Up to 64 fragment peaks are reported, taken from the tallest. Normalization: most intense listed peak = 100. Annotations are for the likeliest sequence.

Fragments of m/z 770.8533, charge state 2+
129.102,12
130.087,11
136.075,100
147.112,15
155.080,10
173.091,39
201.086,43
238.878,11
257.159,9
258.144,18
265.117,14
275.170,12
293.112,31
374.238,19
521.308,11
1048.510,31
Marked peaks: {"y1-18": 129.102, "y1-17": 130.087, "imm(Y)": 136.075, "y1": 147.112, "a2": 173.091, "b2": 201.086, "y2-18": 257.159, "y2-17": 258.144, "EY-28 internal": 265.117, "y2": 275.170, "EY internal": 293.112, "y3": 374.238, "y4": 521.308, "y9": 1048.510}
Putative IDs:
  AEYENGNQNFVQK	confident, 99%
Modified residues: none; Elemental formula: C66H97N19O24; Intensity explained: 95%; Cleavages seen: 6 of 12; Protein match: Ubiquitin thioesterase (CHLRE_10g441500v5, A8IIC5); Protein positions: 55-67; Measured neutral mass: 1539.692 Da; Order taken from the database: A1-E2, Y3-E4, N5-N9

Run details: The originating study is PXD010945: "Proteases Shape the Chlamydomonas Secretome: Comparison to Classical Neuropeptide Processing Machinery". The origin of the sample is Chlamydomonas reinhardtii. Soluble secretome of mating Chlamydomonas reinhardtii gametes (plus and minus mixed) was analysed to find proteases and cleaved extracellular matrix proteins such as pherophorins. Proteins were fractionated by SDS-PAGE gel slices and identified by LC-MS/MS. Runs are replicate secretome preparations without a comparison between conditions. The sample: material: soluble secretome of mating gametes; extract: SDS-PAGE gel slice, tryptic digest. The peptides come from proteins digested with trypsin. Spectra were acquired on Orbitrap Fusion.